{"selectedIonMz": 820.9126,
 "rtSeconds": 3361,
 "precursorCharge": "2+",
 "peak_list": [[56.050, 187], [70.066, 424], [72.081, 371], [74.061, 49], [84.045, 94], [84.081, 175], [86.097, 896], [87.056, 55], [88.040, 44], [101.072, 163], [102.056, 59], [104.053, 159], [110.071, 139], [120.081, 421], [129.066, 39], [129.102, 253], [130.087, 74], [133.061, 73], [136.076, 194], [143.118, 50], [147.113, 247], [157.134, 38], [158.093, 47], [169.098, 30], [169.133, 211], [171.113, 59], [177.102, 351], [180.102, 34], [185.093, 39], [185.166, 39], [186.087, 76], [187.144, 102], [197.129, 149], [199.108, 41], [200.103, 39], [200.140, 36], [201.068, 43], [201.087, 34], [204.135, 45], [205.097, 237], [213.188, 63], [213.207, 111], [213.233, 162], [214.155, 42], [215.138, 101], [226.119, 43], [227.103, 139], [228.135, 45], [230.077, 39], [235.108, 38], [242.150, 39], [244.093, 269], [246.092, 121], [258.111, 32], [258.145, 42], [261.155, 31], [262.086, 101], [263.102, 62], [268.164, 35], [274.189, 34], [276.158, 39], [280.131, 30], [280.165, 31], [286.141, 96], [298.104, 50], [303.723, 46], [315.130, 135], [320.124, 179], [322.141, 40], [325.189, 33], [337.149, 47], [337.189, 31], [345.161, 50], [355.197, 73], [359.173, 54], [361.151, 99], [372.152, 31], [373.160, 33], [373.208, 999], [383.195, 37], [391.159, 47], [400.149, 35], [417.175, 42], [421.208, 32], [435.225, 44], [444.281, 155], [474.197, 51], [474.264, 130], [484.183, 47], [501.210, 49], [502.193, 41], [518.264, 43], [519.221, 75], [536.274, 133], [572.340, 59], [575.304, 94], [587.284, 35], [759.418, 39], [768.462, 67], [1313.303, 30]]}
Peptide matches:
#1 GFDQAISYALTTPEK | 0.98
Modified residues: none | Molecular formula: C74H113N17O25 | Intensity explained: 61% | Backbone bonds with an ion: 8 of 14 | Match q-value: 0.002 | Protein match: Phenylalanine--tRNA ligase beta subunit (pheT, A0A3F3H4E8) | Residues: 524-538 | Species: Fructobacillus tropaeoli | Measured neutral mass: 1639.811 Da | Termini: one end was not made by the enzyme | Order not fixed by the main ion series: G1-F2, Q4-A5, I6-Y8, A9-L10
Assigned peaks: y1 (147.11), y2 (276.16), y3 (373.21), y5 (575.30), y7 (759.42), b2 (205.10), b3 (320.12), b5 (519.22), y1-18 (129.10), y1-17 (130.09), y2-18 (258.15), y3-18 (355.20), b5-18 (501.21), b5-17 (502.19), a2 (177.10), TP-28 internal (171.11), LT-28 internal (187.14), LT-18 internal (197.13), TP internal (199.11), QA internal (200.10), LT internal (215.14), PE internal (227.10), YA internal (235.11), DQ internal (244.09), FD internal (263.10), DQA internal (315.13), SYA internal (322.14), FDQ internal (391.16), AISY internal (435.23), Imm-P (70.07), Imm-T (74.06), Imm-E-18 (84.05), Imm-K-17 (84.08), Imm-L/I (86.10), Imm-D (88.04), Imm-Q (101.07), Imm-E (102.06), Imm-F (120.08), Imm-Y (136.08)

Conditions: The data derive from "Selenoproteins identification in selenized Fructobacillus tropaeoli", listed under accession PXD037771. The sample analysed here came from Fructobacillus tropaeoli. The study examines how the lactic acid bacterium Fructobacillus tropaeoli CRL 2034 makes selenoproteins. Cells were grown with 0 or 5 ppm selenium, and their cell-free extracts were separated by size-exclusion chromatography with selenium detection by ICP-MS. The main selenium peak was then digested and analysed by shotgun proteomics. Peptides were produced with trypsin as the protease. Instrument: Q Exactive HF (fragmentation by HCD).